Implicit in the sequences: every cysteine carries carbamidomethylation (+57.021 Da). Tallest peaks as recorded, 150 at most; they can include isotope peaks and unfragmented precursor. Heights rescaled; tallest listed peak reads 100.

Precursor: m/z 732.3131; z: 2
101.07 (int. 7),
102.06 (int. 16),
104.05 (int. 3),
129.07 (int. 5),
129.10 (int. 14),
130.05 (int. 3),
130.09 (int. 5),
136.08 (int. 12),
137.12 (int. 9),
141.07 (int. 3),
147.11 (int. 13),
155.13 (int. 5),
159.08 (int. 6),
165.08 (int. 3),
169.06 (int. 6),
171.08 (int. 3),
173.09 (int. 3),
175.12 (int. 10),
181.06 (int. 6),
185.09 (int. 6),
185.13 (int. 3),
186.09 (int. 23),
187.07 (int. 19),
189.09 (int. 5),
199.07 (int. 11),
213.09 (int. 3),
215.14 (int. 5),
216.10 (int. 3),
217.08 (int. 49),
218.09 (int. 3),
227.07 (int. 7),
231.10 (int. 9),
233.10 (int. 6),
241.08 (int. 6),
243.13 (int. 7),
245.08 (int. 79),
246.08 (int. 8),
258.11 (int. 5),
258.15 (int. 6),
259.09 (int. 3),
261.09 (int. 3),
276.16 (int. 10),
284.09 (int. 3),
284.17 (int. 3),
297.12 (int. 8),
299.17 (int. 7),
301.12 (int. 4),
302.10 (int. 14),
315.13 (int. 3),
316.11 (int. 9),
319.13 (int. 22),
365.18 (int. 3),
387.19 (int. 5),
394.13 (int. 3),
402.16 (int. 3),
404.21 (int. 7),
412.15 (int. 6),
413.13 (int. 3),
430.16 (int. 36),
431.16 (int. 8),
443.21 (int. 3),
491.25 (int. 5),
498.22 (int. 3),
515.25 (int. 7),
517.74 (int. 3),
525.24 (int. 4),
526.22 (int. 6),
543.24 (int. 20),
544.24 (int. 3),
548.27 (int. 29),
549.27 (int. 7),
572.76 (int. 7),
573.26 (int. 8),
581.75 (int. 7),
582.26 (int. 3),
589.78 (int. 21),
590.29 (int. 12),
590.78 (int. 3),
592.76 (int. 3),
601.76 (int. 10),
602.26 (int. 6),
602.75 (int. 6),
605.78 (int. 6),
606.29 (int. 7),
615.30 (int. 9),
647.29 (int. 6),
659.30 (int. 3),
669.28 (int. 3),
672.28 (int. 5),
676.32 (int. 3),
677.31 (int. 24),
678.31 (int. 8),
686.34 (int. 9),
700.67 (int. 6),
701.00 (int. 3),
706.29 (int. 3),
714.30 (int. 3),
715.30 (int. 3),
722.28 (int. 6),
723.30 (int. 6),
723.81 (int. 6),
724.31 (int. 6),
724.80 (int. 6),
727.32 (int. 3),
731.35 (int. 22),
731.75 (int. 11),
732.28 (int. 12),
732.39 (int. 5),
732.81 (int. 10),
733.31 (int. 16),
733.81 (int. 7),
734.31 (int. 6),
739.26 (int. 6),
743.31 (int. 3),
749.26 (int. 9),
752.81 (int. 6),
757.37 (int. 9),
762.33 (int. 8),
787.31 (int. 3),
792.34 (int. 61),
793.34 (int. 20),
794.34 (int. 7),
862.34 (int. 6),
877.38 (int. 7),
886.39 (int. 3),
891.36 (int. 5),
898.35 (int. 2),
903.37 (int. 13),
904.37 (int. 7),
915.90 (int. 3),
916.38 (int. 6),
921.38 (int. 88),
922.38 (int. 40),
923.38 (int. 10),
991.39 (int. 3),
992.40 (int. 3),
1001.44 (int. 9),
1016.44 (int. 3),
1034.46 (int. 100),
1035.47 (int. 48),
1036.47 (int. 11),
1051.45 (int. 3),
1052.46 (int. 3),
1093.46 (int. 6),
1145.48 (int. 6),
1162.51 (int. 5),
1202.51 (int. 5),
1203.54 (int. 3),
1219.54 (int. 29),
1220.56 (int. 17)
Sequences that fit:
  DEGQLEDEGSQEK 0.99
Precursor mass error: +3.9 ppm
Intensity explained: 66%
Source protein: Transcription elongation factor A protein-like 3 (TCEAL3, Q969E4)
Species: Homo sapiens
Neutral mass: 1462.612 Da
Order not shown by the fragments: D1-E2, G9-S10
Annotated peaks:
m/z 101.07: Imm-Q
m/z 102.06: Imm-E
m/z 129.10: y1-H2O
m/z 130.09: y1-NH3
m/z 147.11: y1
m/z 159.08: internal EG-CO
m/z 169.06: internal EG-H2O
m/z 186.09: internal GQ
m/z 187.07: internal EG
m/z 215.14: internal LE-CO
m/z 216.10: internal SQ
m/z 217.08: a2
m/z 218.09: a2 13C
m/z 227.07: b2-H2O
m/z 243.13: internal LE
m/z 245.08: b2
m/z 246.08: b2 13C
m/z 258.11: internal QE
m/z 258.15: y2-H2O
m/z 276.16: y2
m/z 284.09: b3-H2O
m/z 297.12: internal EGQ-H2O
m/z 299.17: internal GQL
m/z 302.10: b3
m/z 315.13: internal EGQ
m/z 387.19: y3-NH3
m/z 402.16: a4
m/z 404.21: y3
m/z 412.15: b4-H2O
m/z 413.13: b4-NH3
m/z 430.16: b4
m/z 431.16: b4 13C
m/z 515.25: a5
m/z 517.74: y9++
m/z 526.22: b5-NH3
m/z 543.24: b5
m/z 544.24: b5 13C
m/z 548.27: y5
m/z 549.27: y5 13C
m/z 572.76: y10-H2O++
m/z 573.26: y10-NH3++
m/z 601.76: y11-NH3++
m/z 602.26: y11-NH3++ 13C
m/z 659.30: y6-H2O
m/z 672.28: b6
m/z 677.31: y6
m/z 678.31: y6 13C
m/z 723.30: p-H2O++
m/z 787.31: b7
m/z 792.34: y7
m/z 793.34: y7 13C
m/z 794.34: y7 13C2
m/z 898.35: b8-H2O
m/z 903.37: y8-H2O
m/z 904.37: y8-H2O 13C
m/z 921.38: y8
m/z 922.38: y8 13C
m/z 923.38: y8 13C2
m/z 1034.46: y9
m/z 1035.47: y9 13C
m/z 1036.47: y9 13C2
m/z 1202.51: y11-NH3
m/z 1219.54: y11
m/z 1220.56: y11 13C

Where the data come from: The sample under study is from Homo sapiens. Sample details: material: FFPE prostate tissue; extract: whole cell protein extract; method: super-SILAC spike-in, SAX fractionation, Q Exactive. MS/MS fragmentation: HCD.